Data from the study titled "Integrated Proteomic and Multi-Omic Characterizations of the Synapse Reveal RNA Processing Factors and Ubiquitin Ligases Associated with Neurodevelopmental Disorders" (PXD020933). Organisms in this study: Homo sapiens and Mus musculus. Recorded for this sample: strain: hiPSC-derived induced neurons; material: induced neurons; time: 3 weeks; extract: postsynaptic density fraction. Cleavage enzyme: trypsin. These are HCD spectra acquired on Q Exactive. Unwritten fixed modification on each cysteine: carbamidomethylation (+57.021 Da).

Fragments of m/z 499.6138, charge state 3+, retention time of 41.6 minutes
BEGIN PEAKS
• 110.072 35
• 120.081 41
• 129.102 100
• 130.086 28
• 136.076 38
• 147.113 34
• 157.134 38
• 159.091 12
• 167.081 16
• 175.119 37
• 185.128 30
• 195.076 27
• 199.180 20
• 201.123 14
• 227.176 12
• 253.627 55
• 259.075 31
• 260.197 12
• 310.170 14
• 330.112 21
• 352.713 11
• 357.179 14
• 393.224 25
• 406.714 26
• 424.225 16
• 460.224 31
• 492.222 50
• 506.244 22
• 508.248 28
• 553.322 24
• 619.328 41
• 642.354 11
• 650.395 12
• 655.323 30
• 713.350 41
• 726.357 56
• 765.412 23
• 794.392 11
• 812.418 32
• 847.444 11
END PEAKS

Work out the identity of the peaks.
147.113 = y1 +K | 260.197 = y2 +L | 650.395 = y5 +FDK | 765.412 = y6 +D | 506.244 = b4 | 253.627 = b4++ | 619.328 = b5 +L | 310.170 = b5++ | 847.444 = b7 +ID | 424.225 = b7++ | 129.102 = y1-H2O | 130.086 = y1-NH3 | 110.072 = immonium H | 120.081 = immonium F

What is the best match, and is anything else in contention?
  HRPDLIDFDKLK [near certain, 99%]

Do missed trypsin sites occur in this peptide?
Missed cleavages: 1; C-terminal to K10.

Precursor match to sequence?
Calculated m/z 499.6122 implies an error of +3.2 ppm.

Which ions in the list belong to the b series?
b4, b5 and b7.